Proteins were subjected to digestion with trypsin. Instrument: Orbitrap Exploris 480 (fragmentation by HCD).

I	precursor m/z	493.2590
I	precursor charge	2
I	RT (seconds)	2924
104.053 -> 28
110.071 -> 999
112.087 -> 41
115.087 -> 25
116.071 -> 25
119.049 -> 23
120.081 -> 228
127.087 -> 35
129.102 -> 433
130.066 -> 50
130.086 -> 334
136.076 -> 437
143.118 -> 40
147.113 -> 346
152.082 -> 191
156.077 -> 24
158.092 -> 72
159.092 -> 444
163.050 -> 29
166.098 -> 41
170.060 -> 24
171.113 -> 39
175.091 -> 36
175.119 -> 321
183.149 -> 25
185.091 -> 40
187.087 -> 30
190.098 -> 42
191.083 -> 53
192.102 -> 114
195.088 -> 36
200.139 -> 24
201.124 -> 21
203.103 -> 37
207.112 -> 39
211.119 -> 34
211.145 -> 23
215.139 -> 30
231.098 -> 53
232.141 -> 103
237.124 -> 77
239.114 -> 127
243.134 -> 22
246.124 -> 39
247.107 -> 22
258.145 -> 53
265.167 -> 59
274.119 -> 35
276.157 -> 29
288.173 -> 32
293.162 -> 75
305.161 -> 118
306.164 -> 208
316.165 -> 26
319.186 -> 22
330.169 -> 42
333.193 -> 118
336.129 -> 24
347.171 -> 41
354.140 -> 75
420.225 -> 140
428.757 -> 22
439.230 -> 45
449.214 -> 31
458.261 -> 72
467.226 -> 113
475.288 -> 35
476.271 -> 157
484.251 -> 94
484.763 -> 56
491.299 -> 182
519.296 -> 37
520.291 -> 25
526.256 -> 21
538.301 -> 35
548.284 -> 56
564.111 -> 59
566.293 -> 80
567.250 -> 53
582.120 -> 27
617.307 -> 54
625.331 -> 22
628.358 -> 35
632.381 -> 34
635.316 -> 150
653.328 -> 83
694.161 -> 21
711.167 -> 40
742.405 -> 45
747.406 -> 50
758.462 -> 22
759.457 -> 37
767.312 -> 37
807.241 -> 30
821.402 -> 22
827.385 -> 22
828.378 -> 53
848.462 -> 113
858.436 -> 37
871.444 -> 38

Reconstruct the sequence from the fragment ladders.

Neutral precursor mass: 984.503 Da, from m/z 493.2590 at charge 2+.

y series, read from the C-terminus, starting from water plus a proton (19.018):
y1 147.113: +128.095 = K
y2 333.193: +186.080 = W
y3 420.225: +87.032 = S
y4 519.296: +99.071 = V
y5 632.381: +113.085 = L/I
y6 747.406: +115.025 = D
y7 848.462: +101.056 = T
What is left from the last y ion to MH+: 137.05 = H

b series read N-terminus first; origin at a proton (1.007):
b2 239.114: +238.107 = a gap (could be H + T, in either order)
b3 354.140: +115.026 = D
b4 467.226: +113.086 = L/I
b5 566.293: +99.067 = V
b6 653.328: +87.035 = S
From the last b ion to the whole peptide (MH+ - H2O): 314.17 = a gap (could be K + W, in either order)

The peptide comes out as HTDLVSWK, calculated mass 984.503 Da. These steps cannot tell L from I.

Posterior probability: 99%
Peaks accounted for:
- 110.071: imm H
- 129.102: y1-H2O
- 130.086: y1-NH3
- 147.113: y1
- 159.092: imm W
- 211.119: a2
- 239.114: b2
- 246.124: internal-SW-CO
- 274.119: internal-SW
- 316.165: y2-NH3
- 330.169: internal-TDL
- 333.193: y2
- 336.129: b3-H2O
- 354.140: b3
- 420.225: y3
- 439.230: a4
- 449.214: b4-H2O
- 467.226: b4
- 484.251: parent-H2O^2
- 519.296: y4
- 538.301: a5
- 548.284: b5-H2O
- 566.293: b5
- 625.331: a6
- 632.381: y5
- 635.316: b6-H2O
- 653.328: b6
- 747.406: y6
- 821.402: b7-H2O
- 848.462: y7